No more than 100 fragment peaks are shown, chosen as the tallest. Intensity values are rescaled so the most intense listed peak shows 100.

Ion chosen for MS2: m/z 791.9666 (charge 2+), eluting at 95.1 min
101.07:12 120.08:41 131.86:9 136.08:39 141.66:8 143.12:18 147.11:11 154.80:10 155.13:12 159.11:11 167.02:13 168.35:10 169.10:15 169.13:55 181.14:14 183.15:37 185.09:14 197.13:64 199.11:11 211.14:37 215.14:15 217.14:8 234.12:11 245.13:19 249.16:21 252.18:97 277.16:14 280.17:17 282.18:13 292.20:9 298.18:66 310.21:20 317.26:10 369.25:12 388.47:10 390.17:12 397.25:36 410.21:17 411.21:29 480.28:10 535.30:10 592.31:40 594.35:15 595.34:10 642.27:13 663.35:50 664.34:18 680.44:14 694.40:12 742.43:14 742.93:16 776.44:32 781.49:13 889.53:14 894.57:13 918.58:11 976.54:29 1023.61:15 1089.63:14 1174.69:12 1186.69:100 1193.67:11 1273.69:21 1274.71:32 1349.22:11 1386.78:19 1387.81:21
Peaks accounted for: [(1186.69, "y12"), (252.18, "y2"), (298.18, "PLS internal"), (197.13, "b2"), (169.13, "a2"), (663.35, "y7"), (592.31, "y6"), (183.15, "PL-CO internal"), (211.14, "PL internal"), (397.25, "b4"), (776.44, "y8"), (976.54, "y10"), (310.21, "b3"), (280.17, "PLS-H2O internal"), (169.10, "PA internal"), (889.53, "y9"), (742.43, "y15++"), (185.09, "SP internal"), (181.14, "y1"), (1089.63, "y11"), (369.25, "a4"), (535.30, "y5"), (292.20, "b3-H2O")]
First choice: VPLSPLSLLAGPADAR(+6), 0.99
Modified residues: a heavy SILAC label on R16; Elemental formula: C65[13C]6H121N19O21; Calculated mass: 1581.9186 Da; Bonds covered: 13 of 15; Protein match: CREB-regulated transcription coactivator 2 (CRTC2, Q53ET0); Residues: 430-445; Protein's organism: Homo sapiens; Stretches of unproven order: P12-D14

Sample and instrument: Sample species: Homo sapiens. Sample conditions: strain: SNU-1; material: cells; health: stomach cancer; fraction: fraction 7. Digestion was done with trypsin. Note that the data were acquired on Q Exactive with HCD fragmentation.